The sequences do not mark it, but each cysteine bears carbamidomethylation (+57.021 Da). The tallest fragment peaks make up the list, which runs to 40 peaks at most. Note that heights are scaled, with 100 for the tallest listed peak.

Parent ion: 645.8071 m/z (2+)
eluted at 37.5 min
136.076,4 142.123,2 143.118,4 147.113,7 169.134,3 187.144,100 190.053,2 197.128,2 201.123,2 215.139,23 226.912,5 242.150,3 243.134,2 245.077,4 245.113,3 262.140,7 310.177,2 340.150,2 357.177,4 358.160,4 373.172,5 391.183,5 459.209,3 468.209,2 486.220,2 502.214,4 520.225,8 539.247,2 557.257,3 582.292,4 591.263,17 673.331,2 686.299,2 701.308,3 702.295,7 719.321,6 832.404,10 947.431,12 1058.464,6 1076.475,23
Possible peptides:
#1 TLEDLQAEEDK | 99%
Formula: C53H87N13O24; Calculated monoisotopic mass: 1289.5987 Da; Precursor error: +0.7 ppm; Explained intensity: 87%; Order not fixed by the main ion series: T1-L2
Explained peaks:
136.076,4(n/a) 142.123,2(n/a) 143.118,4(n/a) 147.113,7(y1) 169.134,3(n/a) 187.144,100(a2) 190.053,2(n/a) 197.128,2(b2-H2O) 201.123,2(n/a) 215.139,23(b2) 226.912,5(n/a) 242.150,3(internal LQ) 243.134,2(internal LE) 245.077,4(internal ED) 245.113,3(y2-NH3) 262.140,7(y2) 310.177,2(n/a) 340.150,2(internal LED-H2O) 357.177,4(internal DLQ) 358.160,4(internal LED) 373.172,5(y3-H2O) 391.183,5(y3) 459.209,3(b4) 468.209,2(n/a) 486.220,2(internal EDLQ) 502.214,4(y4-H2O) 520.225,8(y4) 539.247,2(n/a) 557.257,3(n/a) 582.292,4(n/a) 591.263,17(y5) 673.331,2(n/a) 686.299,2(n/a) 701.308,3(y6-H2O) 702.295,7(y6-NH3) 719.321,6(y6) 832.404,10(y7) 947.431,12(y8) 1058.464,6(y9-H2O) 1076.475,23(y9)

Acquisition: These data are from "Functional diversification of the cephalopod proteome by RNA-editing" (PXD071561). The sample material stems from Doryteuthis pealeii. The protease here was trypsin. Run on Orbitrap Exploris 480, fragmented with HCD.